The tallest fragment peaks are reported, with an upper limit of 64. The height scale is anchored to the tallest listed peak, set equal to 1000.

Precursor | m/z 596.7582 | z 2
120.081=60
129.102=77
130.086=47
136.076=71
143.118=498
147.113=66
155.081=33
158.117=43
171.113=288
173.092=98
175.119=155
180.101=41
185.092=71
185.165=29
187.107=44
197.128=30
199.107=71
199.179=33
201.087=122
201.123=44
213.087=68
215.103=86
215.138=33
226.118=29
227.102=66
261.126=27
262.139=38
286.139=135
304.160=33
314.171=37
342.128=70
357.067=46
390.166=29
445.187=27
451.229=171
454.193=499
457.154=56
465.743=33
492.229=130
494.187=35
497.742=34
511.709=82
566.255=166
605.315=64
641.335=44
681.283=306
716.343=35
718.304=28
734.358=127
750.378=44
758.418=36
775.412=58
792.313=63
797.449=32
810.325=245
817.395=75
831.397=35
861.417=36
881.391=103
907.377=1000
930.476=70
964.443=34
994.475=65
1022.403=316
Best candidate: AVDPEDDFQ(+0.98)R (confidence 99%)
Mods: deamidation on Q9
Calculated monoisotopic mass: 1191.5044 Da
Precursor error: -2.1 ppm
Explained intensity: 69%
Taxon: Homo sapiens
What each peak is: 120.081 F immonium; 143.118 a2; 171.113 b2; 175.119 y1; 185.092 int DP-CO; 187.107 int VD-CO; 199.107 int PE-CO; 213.087 int DP; 215.103 int VD; 227.102 int PE; 286.139 b3; 304.160 y2; 342.128 int DPE; 445.187 y7-H2O++; 451.229 y3; 454.193 y7++; 457.154 int DPED; 511.709 y8++; 566.255 y4; 681.283 y5; 792.313 y6-H2O; 810.325 y6; 907.377 y7; 1022.403 y8

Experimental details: Sample source (organism): Homo sapiens. Recorded for this sample: run type: fraction series; strain: HEK293; material: cells; dose: 250 µg peptide; fraction: 01. Digest: trypsin. Fragmentation = HCD.